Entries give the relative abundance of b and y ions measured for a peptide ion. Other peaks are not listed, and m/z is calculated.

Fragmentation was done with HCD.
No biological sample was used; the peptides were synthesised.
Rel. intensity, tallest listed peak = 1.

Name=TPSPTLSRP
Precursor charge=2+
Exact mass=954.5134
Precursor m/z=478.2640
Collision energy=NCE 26
# m/z;Int.;assignment
116.071;0.19;y1+
199.108;0.37;b2+
335.698;0.36;y6++
379.214;0.34;y7++
427.740;0.44;y8++
670.388;1.00;y6+
757.420;0.51;y7+

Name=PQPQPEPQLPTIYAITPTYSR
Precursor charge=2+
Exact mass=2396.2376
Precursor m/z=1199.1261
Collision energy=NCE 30
# m/z;Int.;assignment
175.119;0.03;y1+
226.119;1.00;b2+
262.151;0.02;y2+
323.171;0.03;b3+
425.214;0.01;y3+
451.230;0.21;b4+
548.283;0.02;b5+
623.315;0.20;y5+
677.325;0.11;b6+
724.362;0.17;y6+
774.378;0.01;b7+
837.446;0.05;y7+
860.967;0.18;y15++
902.437;0.01;b8+
908.484;0.08;y8+
974.015;0.20;y17++
1015.521;0.04;b9+
1071.547;0.13;y9+
1086.570;0.29;y19++
1184.631;0.02;y10+
1285.679;0.03;y11+
1382.731;0.51;y12+
1495.816;0.07;y13+
1720.927;0.19;y15+
1947.022;0.10;y17+

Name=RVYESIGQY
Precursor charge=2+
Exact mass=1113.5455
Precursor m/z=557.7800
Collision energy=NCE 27
# m/z;Int.;assignment
182.081;0.53;y1+
256.177;0.03;b2+
274.645;0.01;b4++
310.140;0.08;y2+
318.161;0.03;b5++
367.161;0.10;y3+
374.703;0.05;b6++
403.214;0.09;b7++
419.240;0.06;b3+
467.243;0.01;b8++
480.245;0.02;y4+
548.283;0.16;b4+
567.277;0.01;y5+
635.315;0.49;b5+
696.320;0.01;y6+
748.399;1.00;b6+
805.420;0.41;b7+
859.383;0.01;y7+
933.479;0.56;b8+

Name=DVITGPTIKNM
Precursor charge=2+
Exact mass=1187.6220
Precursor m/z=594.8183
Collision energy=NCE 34
# m/z;Int.;assignment
150.058;0.13;y1+
215.103;1.00;b2+
264.101;0.14;y2+
328.187;0.27;b3+
352.194;0.13;y6++
380.705;0.04;y7++
392.196;0.50;y3+
429.234;0.17;b4+
431.229;0.03;y8++
486.256;0.04;b5+
487.771;0.03;y9++
505.280;0.11;y4+
537.305;0.01;y10++
606.328;0.04;y5+
684.356;0.01;b7+
703.381;0.34;y6+
760.402;0.49;y7+
797.440;0.01;b8+
861.450;0.68;y8+
974.534;0.22;y9+
1039.578;0.03;b10+

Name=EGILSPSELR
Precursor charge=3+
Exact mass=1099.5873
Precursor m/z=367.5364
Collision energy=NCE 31
# m/z;Int.;assignment
175.119;0.56;y1+
187.071;0.09;b2+
288.203;1.00;y2+
300.155;0.07;b3+
301.169;0.09;y5++
417.246;0.24;y3+
504.278;0.69;y4+
601.330;0.21;y5+
801.446;0.06;y7+

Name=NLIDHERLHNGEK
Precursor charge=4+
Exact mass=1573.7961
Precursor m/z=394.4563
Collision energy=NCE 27
# m/z;Int.;assignment
147.113;0.30;y1+
224.114;0.02;y4++
228.134;0.09;b2+
328.174;0.03;y8+++
333.177;0.07;y3+
373.860;0.45;y9+++
412.202;0.98;y10+++
427.236;0.02;y7++
447.220;0.14;y4+
449.897;1.00;y11+++
487.592;0.18;y12+++
491.757;0.19;y8++
560.286;0.45;y9++
617.800;0.53;y10++
674.342;0.09;y11++

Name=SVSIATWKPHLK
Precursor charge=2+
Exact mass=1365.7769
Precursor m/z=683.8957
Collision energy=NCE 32
# m/z;Int.;assignment
147.113;0.27;y1+
187.108;0.40;b2+
260.197;0.18;y2+
274.140;0.54;b3+
397.256;0.10;y3+
490.787;0.18;y8++
494.309;0.92;y4+
547.329;0.09;y9++
590.846;0.30;y10++
610.843;0.05;b11++
622.404;0.13;y5+
808.483;0.16;y6+
909.531;0.43;y7+
980.568;1.00;y8+
1093.652;0.08;y9+
1107.595;0.05;b10+
1180.684;0.21;y10+

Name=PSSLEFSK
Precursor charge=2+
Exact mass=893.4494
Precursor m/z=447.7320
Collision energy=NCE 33
# m/z;Int.;assignment
147.113;0.24;y1+
185.092;0.31;b2+
234.145;0.29;y2+
272.124;0.09;b3+
381.213;0.41;y3+
385.208;0.04;b4+
510.256;0.20;y4+
514.251;0.11;b5+
623.340;0.12;y5+
661.319;0.03;b6+
710.372;0.46;y6+
748.351;0.01;b7+
797.404;1.00;y7+

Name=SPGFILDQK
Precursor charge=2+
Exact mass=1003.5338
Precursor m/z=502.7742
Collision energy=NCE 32
# m/z;Int.;assignment
147.113;0.13;y1+
185.092;0.37;b2+
242.114;0.33;b3+
275.171;0.52;y2+
308.687;0.01;y5++
382.221;0.01;y6++
389.182;0.21;b4+
390.198;0.31;y3+
459.258;1.00;y8++
502.266;0.13;b5+
503.282;0.67;y4+
615.350;0.04;b6+
616.366;0.55;y5+
730.377;0.11;b7+
763.435;0.27;y6+
820.456;0.99;y7+
858.436;0.01;b8+
917.509;0.07;y8+

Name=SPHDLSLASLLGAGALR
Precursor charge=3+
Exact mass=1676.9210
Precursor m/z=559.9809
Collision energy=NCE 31
# m/z;Int.;assignment
175.119;0.05;y1+
185.092;0.01;b2+
288.203;0.01;y2+
322.151;0.01;b3+
329.206;0.02;y7++
359.240;0.02;y3+
375.693;0.01;b7++
411.211;0.02;b8++
416.262;0.17;y4+
429.264;0.01;y9++
454.727;0.06;b9++
487.299;0.13;y5+
511.269;0.03;b10++
544.320;1.00;y6+
550.262;0.02;b5+
567.811;0.01;b11++
637.294;0.04;b6+
657.404;0.34;y7+
750.378;0.05;b7+
770.488;0.03;y8+
821.415;0.08;b8+
857.520;0.04;y9+
908.447;0.16;b9+
928.557;0.01;y10+
1021.531;0.07;b10+

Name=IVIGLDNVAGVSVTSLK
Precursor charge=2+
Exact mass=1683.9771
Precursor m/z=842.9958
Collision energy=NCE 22
# m/z;Int.;assignment
147.113;0.04;y1+
213.160;0.29;b2+
260.197;0.03;y2+
326.244;0.11;b3+
347.229;0.07;y3+
383.265;0.16;b4+
448.277;0.12;y4+
496.349;0.13;b5+
547.345;0.04;y5+
611.376;0.07;b6+
634.377;0.37;y6+
651.867;0.01;y13++
680.378;0.07;y14++
725.419;0.05;b7+
733.445;0.05;y7+
736.920;1.00;y15++
786.454;0.04;y16++
790.467;0.32;y8+
824.488;0.24;b8+
861.504;0.53;y9+
895.525;0.10;b9+
952.546;0.03;b10+
960.572;0.07;y10+
1051.615;0.12;b11+
1074.615;0.10;y11+
1138.647;0.01;b12+
1189.642;0.21;y12+
1237.715;0.01;b13+
1302.726;0.05;y13+
1338.763;0.01;b14+
1359.748;0.19;y14+
1425.795;0.01;b15+
1472.832;0.07;y15+
1538.879;0.01;b16+